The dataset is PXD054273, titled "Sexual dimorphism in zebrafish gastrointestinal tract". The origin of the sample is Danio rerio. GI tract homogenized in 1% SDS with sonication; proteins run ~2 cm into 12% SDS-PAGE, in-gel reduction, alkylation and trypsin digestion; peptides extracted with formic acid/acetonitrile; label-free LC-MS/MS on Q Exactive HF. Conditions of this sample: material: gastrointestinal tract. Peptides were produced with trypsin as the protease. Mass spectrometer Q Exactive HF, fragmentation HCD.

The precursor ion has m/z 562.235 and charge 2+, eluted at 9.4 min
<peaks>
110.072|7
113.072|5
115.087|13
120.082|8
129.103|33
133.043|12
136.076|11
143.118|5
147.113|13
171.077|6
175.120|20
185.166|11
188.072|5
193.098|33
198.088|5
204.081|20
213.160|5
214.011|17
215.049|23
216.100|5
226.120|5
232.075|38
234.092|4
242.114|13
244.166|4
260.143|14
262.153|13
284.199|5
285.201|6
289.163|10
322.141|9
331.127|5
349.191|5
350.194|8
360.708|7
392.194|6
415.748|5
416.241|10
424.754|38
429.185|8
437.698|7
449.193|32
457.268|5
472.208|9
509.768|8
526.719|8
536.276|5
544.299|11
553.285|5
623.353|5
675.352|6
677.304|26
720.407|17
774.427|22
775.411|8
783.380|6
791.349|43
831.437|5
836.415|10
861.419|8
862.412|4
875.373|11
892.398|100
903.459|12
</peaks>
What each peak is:
imm C(cam)	133.043
y1	175.120
a2	204.081
b2	232.075
y2	289.163
TND internal	331.127
y7-18^2+	437.698
y3	449.193
y8^2+	526.719
y5	677.304
y6	791.349
y7-17	875.373
y7	892.398
First choice: AC(+57.02)TNDLC(+57.02)NR
How sure: high, 99%
Elemental formula: C41H70N16O17S2; Intensity explained: 39%; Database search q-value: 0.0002; Organism: Danio rerio; Measured neutral mass: 1122.455 Da